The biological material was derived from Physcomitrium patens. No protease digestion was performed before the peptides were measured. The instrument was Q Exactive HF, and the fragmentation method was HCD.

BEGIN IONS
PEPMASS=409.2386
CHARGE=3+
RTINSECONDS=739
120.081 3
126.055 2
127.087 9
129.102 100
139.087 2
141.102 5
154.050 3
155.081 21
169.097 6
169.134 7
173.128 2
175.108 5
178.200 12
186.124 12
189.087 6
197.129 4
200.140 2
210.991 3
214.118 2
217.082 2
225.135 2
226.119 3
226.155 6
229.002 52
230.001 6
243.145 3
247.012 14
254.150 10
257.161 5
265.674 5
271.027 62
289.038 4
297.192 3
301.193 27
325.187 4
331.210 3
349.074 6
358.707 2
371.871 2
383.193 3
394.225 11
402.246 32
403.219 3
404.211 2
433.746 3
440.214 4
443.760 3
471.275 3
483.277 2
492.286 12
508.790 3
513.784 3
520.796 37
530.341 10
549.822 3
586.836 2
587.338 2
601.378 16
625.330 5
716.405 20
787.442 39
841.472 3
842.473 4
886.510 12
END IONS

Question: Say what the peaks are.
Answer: [(127.087, "internal GP-28"), (155.081, "internal GP"), (169.097, "b2-17"), (169.134, "internal PV-28"), (175.108, "y2"), (186.124, "b2"), (197.129, "internal PV"), (200.140, "internal AK"), (225.135, "b3-18"), (226.119, "b3-17"), (243.145, "b3"), (254.150, "internal GPV"), (257.161, "y5-17^2"), (265.674, "y5^2"), (301.193, "y6^2"), (325.187, "internal GPVA"), (331.210, "y3"), (358.707, "y7^2"), (383.193, "internal PVAD"), (394.225, "y8^2"), (402.246, "y4"), (443.760, "y9^2"), (483.277, "y10-18^2"), (492.286, "y10^2"), (520.796, "y11^2"), (530.341, "y5"), (601.378, "y6"), (625.330, "b7"), (716.405, "y7"), (787.442, "y8"), (886.510, "y9")]

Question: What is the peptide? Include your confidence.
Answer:
1. GKGPVADAKARVG	0.99